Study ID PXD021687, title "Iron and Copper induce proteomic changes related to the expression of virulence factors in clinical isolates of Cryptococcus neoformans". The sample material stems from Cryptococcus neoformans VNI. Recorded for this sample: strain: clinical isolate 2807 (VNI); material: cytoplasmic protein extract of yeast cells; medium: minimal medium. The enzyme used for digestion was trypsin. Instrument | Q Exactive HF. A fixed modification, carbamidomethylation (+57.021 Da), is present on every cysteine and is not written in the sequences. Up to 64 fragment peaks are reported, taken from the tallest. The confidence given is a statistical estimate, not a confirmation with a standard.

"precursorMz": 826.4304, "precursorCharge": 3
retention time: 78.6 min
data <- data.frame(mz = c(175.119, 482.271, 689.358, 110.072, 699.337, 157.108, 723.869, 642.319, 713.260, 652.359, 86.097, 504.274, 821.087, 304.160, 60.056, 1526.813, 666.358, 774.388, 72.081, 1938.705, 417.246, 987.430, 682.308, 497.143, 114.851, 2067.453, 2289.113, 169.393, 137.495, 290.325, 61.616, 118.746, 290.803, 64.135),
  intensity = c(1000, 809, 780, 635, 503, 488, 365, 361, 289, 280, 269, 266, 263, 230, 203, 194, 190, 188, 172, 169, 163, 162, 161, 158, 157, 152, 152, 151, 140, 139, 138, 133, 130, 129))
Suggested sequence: RPLDAVTLVDNHDTQIGQSLER (99%)
Mods: none
Calculated monoisotopic mass: 2476.2670 Da
Mass error: +1.0 ppm
Explained intensity: 66%
Protein match: Alpha-amylase (CNAG_03146, J9VPG5)
Protein positions: 388-409
Protein's organism: Cryptococcus neoformans
Precursor neutral mass: 2476.269 Da
Stretches of unproven order: R1-D4, A5-D10, Q15-I16, G17-Q18
Assigned peaks: y1 at 175.119, b4 at 482.271, y6 at 689.358, H immonium at 110.072, y12^2 at 699.337, y1-H2O at 157.108, b13^2 at 723.869, y11^2 at 642.319, L/I immonium at 86.097, y4 at 504.274, y2 at 304.160, b12^2 at 666.358, b14^2 at 774.388, V immonium at 72.081, y3 at 417.246